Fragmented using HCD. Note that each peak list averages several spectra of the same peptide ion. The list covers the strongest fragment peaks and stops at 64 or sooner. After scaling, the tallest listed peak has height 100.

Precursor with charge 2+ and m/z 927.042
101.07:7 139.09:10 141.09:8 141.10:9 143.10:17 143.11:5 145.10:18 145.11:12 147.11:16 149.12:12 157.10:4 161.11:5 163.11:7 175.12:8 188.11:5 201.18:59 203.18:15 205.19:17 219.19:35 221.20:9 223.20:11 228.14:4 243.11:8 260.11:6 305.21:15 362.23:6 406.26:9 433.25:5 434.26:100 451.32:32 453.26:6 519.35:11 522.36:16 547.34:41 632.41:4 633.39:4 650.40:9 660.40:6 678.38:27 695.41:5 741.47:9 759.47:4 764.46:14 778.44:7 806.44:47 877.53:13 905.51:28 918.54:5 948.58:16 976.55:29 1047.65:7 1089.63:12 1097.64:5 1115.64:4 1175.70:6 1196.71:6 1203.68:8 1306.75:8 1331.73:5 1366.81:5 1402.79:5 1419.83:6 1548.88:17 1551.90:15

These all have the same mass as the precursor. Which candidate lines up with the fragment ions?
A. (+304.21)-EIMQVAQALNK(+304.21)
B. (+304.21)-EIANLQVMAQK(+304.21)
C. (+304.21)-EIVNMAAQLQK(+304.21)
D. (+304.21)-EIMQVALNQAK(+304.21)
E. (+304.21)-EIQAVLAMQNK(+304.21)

Choice D ((+304.21)-EIMQVALNQAK(+304.21)). The counts of b and y ions that match are 14 for A, 8 for B, 6 for C, 19 for D and 6 for E.

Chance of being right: 0.99
Peak annotations:
Q immonium	101.07
QV internal	228.14
NQ internal	243.11
MQ internal	260.11
whole tag	305.21
a1	406.26
b1	434.26
y1	451.32
a2	519.35
y2	522.36
b2	547.34
y3-H2O	632.41
y3-NH3	633.39
b3	678.38
y4	764.46
a4	778.44
b4	806.44
y5	877.53
b5	905.51
p-NH3++	918.54
y6	948.58
b6	976.55
y7	1047.65
b7	1089.63
y8	1175.70
b8	1203.68
y9	1306.75
b9	1331.73
b10	1402.79
y10	1419.83